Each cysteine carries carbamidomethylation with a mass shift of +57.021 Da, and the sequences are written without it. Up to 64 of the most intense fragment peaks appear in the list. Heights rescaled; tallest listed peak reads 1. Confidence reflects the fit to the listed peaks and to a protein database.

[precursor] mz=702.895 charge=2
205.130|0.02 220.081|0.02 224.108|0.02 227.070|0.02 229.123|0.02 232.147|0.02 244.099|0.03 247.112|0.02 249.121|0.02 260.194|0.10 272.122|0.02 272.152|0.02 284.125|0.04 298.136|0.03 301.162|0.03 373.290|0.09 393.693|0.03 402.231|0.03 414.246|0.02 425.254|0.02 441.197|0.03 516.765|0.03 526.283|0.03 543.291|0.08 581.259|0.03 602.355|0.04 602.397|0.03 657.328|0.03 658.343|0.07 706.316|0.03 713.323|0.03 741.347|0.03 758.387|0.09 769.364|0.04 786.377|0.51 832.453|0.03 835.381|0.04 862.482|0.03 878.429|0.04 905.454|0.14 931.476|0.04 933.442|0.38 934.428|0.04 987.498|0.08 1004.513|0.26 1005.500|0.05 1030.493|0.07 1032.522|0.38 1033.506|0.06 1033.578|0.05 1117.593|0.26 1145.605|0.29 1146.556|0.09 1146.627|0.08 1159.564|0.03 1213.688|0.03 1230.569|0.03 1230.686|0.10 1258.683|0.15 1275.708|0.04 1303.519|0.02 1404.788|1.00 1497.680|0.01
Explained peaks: 260.194 [y2] | 393.693 [b7^2+] | 414.246 [b4] | 516.765 [b9^2+] | 543.291 [b5] | 602.397 [y5-17] | 657.328 [b6] | 758.387 [a7] | 786.377 [b7] | 905.454 [a8] | 933.442 [b8] | 1004.513 [a9] | 1032.522 [b9] | 1145.605 [b10] | 1230.686 [y11-18] | 1258.683 [b11] | 1404.788 [precursor]
Call: RASVENEFVLLK (0.99)
PTMs: none; Monoisotopic mass: 1403.7773 Da; Intensity explained: 66%; Cleavages seen: 8 of 11; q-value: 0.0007; Order not fixed by the main ion series: R1-V4

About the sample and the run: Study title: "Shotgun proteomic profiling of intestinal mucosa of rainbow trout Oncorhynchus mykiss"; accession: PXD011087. The sample under study is from Oncorhynchus mykiss. Experimental condition: material: posterior intestinal mucosa; treatment: Yersinia ruckeri biotype 2 (A7959-11) bath exposure; time: 3 days post exposure; extract: FASP tryptic digest. The digest was prepared with trypsin. Spectrometer: TripleTOF 5600.